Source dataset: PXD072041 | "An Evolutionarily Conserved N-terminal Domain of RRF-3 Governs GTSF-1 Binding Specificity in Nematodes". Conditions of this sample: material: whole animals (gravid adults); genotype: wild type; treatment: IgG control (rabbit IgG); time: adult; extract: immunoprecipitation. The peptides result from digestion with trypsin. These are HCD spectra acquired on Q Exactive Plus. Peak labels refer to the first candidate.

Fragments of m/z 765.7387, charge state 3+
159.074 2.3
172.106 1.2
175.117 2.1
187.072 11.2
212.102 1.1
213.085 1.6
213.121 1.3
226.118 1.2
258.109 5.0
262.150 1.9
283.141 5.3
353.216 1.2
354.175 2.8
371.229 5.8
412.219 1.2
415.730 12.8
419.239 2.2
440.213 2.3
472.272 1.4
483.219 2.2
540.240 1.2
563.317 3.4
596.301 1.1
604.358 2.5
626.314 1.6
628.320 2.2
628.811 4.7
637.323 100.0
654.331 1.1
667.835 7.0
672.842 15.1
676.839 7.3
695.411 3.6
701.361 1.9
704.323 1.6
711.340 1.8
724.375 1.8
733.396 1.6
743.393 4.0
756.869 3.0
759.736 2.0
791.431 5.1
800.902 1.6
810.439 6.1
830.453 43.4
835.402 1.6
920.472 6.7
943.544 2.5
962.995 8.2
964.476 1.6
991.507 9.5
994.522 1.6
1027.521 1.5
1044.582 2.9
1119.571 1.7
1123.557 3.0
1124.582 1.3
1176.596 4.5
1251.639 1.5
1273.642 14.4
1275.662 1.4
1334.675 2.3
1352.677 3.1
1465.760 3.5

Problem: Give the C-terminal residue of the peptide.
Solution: The residue is arginine (R).

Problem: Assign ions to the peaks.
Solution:
| m/z | ion |
|---|---|
| 175.117 | y1 |
| 419.239 | y3 |
| 604.358 | y5 |
| 733.396 | y6 |
| 830.453 | y7 |
| 415.730 | y7 2+ |
| 943.544 | y8 |
| 472.272 | y8 2+ |
| 1044.582 | y9 |
| 743.393 | y13 2+ |
| 800.902 | y14 2+ |
| 962.995 | y17 2+ |
| 1027.521 | y18 2+ |
| 371.229 | b3 |
| 695.411 | b6 |
| 810.439 | b7 |
| 994.522 | b9 |
| 1123.557 | b10 |
| 1251.639 | b11 |
| 626.314 | b11 2+ |
| 1352.677 | b12 |
| 676.839 | b12 2+ |
| 1465.760 | b13 |
| 353.216 | b3-H2O |
| 1334.675 | b12-H2O |
| 667.835 | b12-H2O 2+ |
| 724.375 | b13-H2O 2+ |
| 759.736 | prec-H2O 3+ |
| 412.219 | internal-PEGK |
| 440.213 | internal-PQVD |

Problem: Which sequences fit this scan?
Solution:
1) KIEPQVDPSEQTIPEGKPFR	99%